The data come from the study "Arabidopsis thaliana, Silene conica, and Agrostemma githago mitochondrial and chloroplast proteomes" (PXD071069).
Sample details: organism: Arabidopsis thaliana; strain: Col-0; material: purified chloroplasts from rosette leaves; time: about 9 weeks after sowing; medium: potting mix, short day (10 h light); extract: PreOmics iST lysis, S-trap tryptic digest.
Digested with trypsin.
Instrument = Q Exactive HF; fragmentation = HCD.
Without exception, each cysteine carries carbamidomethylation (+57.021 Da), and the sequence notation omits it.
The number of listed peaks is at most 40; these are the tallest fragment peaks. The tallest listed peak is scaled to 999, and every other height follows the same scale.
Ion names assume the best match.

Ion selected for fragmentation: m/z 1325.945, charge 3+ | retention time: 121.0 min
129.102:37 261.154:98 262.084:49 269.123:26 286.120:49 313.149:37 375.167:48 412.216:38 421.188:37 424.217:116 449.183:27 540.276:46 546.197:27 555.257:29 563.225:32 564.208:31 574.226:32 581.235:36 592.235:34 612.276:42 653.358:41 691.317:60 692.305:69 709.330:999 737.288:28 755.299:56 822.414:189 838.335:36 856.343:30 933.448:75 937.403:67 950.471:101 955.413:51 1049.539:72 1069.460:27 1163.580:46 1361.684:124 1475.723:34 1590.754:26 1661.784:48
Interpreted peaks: 261.154 (y2), 424.217 (y3), 555.257 (y4), 612.276 (y5), 709.330 (y6), 822.414 (y7), 950.471 (y8), 1049.539 (y9), 1163.580 (y10), 1361.684 (y12), 1475.723 (y13), 1590.754 (y14), 1661.784 (y15), 262.084 (b3), 592.235 (b6), 755.299 (b7), 856.343 (b8), 955.413 (b9), 1069.460 (b10), 129.102 (y1-18), 692.305 (y6-17), 933.448 (y8-17), 574.226 (b6-18), 737.288 (b7-18), 838.335 (b8-18), 937.403 (b9-18), 286.120 (int(PGM)), 313.149 (int(NPT)), 375.167 (int(QM(ox)V)), 412.216 (int(PTNV)), 449.183 (int(PGMY)), 540.276 (int(PTNVQ)), 563.225 (int(PGMYN)), 653.358 (int(PTNVQL))
Matches:
  M(ox)GGTTQYTVNNQM(ox)VNATLMNIADNPTNVQLPGMYNK: 0.50
  M(ox)GGTTQYTVNNQMVNATLM(ox)NIADNPTNVQLPGMYNK: 0.45
Precursor neutral mass: 3974.813 Da